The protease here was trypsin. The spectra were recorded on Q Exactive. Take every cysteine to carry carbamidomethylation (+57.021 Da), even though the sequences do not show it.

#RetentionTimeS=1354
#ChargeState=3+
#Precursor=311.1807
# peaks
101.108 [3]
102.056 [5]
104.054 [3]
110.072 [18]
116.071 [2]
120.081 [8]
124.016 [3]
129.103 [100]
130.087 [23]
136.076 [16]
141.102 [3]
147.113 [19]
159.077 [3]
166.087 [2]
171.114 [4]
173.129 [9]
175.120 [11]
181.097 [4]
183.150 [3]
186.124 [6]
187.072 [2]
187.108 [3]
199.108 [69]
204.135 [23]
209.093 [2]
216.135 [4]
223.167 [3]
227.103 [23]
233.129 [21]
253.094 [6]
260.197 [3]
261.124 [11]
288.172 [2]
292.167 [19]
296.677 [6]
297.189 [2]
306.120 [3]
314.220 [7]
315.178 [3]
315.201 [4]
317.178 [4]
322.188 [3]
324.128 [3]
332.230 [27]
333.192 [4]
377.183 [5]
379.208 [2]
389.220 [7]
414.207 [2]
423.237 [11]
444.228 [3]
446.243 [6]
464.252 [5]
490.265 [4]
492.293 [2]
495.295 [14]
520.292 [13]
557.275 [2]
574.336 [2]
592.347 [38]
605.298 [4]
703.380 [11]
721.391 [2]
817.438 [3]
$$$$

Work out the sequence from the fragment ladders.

Neutral mass 930.520 Da (precursor m/z 311.1807, 3+).

In the y series, reading runs from the C-terminus and begins at water plus a proton (19.018):
y1 147.113: +128.095 = K
y2 204.135: +57.022 = G
y3 332.230: +128.095 = K
y4 495.295: +163.065 = Y
y5 592.347: +97.052 = P
y6 721.391: +129.044 = E
Difference between MH+ and the last y ion: 210.14 = maybe L/I + P; order not shown

Sequence with mass gaps: <gap 210.14>EPYKGK.

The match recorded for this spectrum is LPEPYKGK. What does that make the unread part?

210.14: LP, 210.137 by calculation
Peptide mass: 930.517 Da (calculated).

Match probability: 0.99
Identified fragments:
129.103  y1-H2O
592.347  y5
332.230  y3
204.135  y2
130.087  y1-NH3
147.113  y1
136.076  Y immonium
495.295  y4
703.380  y6-H2O
389.220  internal PYK
314.220  y3-H2O
446.243  internal PYKG
186.124  y2-H2O
296.677  y5^2
102.056  E immonium
315.201  y3-NH3
187.108  y2-NH3
183.150  a2
101.108  K immonium
721.391  y6